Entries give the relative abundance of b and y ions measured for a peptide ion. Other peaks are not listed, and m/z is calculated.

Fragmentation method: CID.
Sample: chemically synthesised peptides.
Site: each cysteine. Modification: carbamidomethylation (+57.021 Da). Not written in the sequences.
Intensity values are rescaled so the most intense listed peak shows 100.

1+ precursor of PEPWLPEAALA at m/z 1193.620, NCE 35
510.235 4 b4
571.309 42 y6
623.319 29 b5
684.393 8 y7
720.372 2 b6
849.414 9 b7
920.451 26 b8
967.525 57 y9
991.488 64 b9
1104.572 100 b10

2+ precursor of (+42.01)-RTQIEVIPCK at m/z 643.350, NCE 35
307.143 7 y2
385.214 1 b6^2
404.196 57 y3
517.280 5 y4
541.309 1 b4
616.349 3 y5
670.352 8 b5
745.391 1 y6
769.420 14 b6
882.504 100 b7
1139.588 4 b9

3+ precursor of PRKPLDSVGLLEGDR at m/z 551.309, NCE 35
175.119 3 y1
240.158 1 b4^2
290.146 2 y2
295.151 5 y5^2
347.167 18 y3
351.693 3 y6^2
354.214 8 b6^2
380.203 4 y7^2
382.256 2 b3
397.730 4 b7^2
429.738 5 y8^2
447.264 32 b8^2
473.254 3 y9^2
476.210 53 y4
479.309 4 b4
530.767 10 y10^2
532.317 100 b10^2
587.309 3 y11^2
589.294 84 y5
592.393 4 b5
635.836 4 y12^2
653.380 20 b12^2
681.891 5 b13^2
699.883 2 y13^2
702.378 8 y6
707.420 4 b6
739.404 8 b14^2
759.400 29 y7
777.934 4 y14^2
794.452 2 b7
858.468 2 y8
893.520 5 b8
945.500 3 y9
950.542 2 b9
1063.626 1 b10

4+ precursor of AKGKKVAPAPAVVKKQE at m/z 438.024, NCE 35
129.084 9 b3^2
148.060 2 y1
200.139 5 b2
257.161 8 b3
266.658 1 y4^2
267.832 2 y7^3
276.119 1 y2
284.520 1 b9^3
306.713 9 b6^2
316.192 4 y5^2
316.871 5 b10^3
323.862 1 y9^3
340.550 3 b11^3
342.232 17 b7^2
356.213 44 y10^3
365.727 3 y6^2
373.573 2 b12^3
379.892 6 y11^3
385.256 6 b4
390.758 4 b8^2
401.245 3 y7^2
404.214 6 y3
406.596 2 b13^3
412.915 5 y12^3
426.277 14 b9^2
449.771 27 y8^2
455.614 9 y13^3
474.803 3 b10^2
485.290 20 y9^2
491.992 5 b15^3
498.312 3 y14^3
510.322 18 b11^2
513.351 5 b5
517.319 100 y15^3
532.309 19 y4
533.816 59 y10^2
534.679 61 b16^3
559.856 20 b12^2
569.335 19 y11^2
609.390 2 b13^2
612.419 3 b6
618.869 14 y12^2
631.377 8 y5
682.917 4 y13^2
683.456 13 b7
730.446 3 y6
851.546 1 b9
898.536 4 y8

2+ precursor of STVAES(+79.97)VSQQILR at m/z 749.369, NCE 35
288.155 68 b3
359.193 18 b4
372.722 1 y6^2
401.287 55 y3
422.256 2 y7^2
488.235 22 b5
505.755 6 y8^2
529.346 100 y4
570.276 4 y9^2
655.233 100 b6
657.404 75 y5
705.853 7 y12^2
744.436 88 y6
754.302 1 b7
841.334 7 b8
843.505 31 y7
969.392 15 b9
1010.503 69 y8
1097.451 18 b10
1139.546 18 y9
1210.535 63 b11
1309.651 3 y11
1323.619 25 b12

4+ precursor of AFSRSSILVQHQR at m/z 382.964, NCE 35
219.113 5 b2
260.821 1 y6^3
334.185 2 y5^2
390.727 7 y6^2
408.570 1 y10^3
431.743 3 b8^2
437.581 100 y11^3
440.236 1 y3
447.269 2 y7^2
481.277 3 b9^2
486.604 22 y12^3
568.295 1 y4